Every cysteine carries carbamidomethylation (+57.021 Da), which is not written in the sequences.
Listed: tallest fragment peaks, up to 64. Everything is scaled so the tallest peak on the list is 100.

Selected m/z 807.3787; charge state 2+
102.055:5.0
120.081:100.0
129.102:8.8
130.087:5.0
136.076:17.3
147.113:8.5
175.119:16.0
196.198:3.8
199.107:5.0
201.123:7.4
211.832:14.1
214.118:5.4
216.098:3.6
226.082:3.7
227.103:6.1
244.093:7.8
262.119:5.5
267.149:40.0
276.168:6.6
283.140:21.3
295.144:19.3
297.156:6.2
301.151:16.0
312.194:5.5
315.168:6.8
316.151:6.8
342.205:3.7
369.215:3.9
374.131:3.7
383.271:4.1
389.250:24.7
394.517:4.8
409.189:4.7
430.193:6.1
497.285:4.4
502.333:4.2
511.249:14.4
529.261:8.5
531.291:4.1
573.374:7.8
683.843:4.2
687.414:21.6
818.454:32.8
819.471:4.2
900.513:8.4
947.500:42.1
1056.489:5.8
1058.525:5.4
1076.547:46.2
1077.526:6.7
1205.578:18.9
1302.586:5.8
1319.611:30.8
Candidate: FFNEEEMNAILTR
Assignment confidence: good
Modified residues: none
Chemical formula: C71H108N18O23S
Calculated mass: 1612.7555 Da
Mass error: -7.9 ppm
Share of listed intensity explained: 66%
Bonds covered: 11 of 12
From protein: Aspartate--tRNA ligase (aspS, Q183H4)
Location: 375-387
Taxon: Clostridioides difficile
Order not shown by the fragments: none
Peak annotations:
102.055:5.0 <immonium E>
120.081:100.0 <immonium F>
129.102:8.8 <?>
130.087:5.0 <?>
136.076:17.3 <?>
147.113:8.5 <?>
175.119:16.0 <y(1)+>
196.198:3.8 <?>
199.107:5.0 <?>
201.123:7.4 <?>
211.832:14.1 <?>
214.118:5.4 <?>
216.098:3.6 <internal NE-CO>
226.082:3.7 <internal NE-H2O>
227.103:6.1 <?>
244.093:7.8 <internal NE>
262.119:5.5 <internal FN>
267.149:40.0 <a(2)+>
276.168:6.6 <y(2)+>
283.140:21.3 <?>
295.144:19.3 <b(2)+>
297.156:6.2 <?>
301.151:16.0 <?>
312.194:5.5 <?>
315.168:6.8 <?>
316.151:6.8 <?>
342.205:3.7 <?>
369.215:3.9 <?>
374.131:3.7 <?>
383.271:4.1 <?>
389.250:24.7 <y(3)+>
394.517:4.8 <?>
409.189:4.7 <b(3)+>
430.193:6.1 <?>
497.285:4.4 <?>
502.333:4.2 <y(4)+>
511.249:14.4 <?>
529.261:8.5 <?>
531.291:4.1 <?>
573.374:7.8 <y(5)+>
683.843:4.2 <?>
687.414:21.6 <y(6)+>
818.454:32.8 <y(7)+>
819.471:4.2 <?>
900.513:8.4 <?>
947.500:42.1 <y(8)+>
1056.489:5.8 <?>
1058.525:5.4 <y(9)-H2O+>
1076.547:46.2 <y(9)+>
1077.526:6.7 <?>
1205.578:18.9 <y(10)+>
1302.586:5.8 <y(11)-NH3+>
1319.611:30.8 <y(11)+>

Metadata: The sample material stems from Clostridioides difficile 630. Sample details: strain: 630; material: spores; extract: total spore proteins, urea 8 M. For digestion, trypsin was used. Instrument used: Q Exactive HF. Fragmentation used: HCD.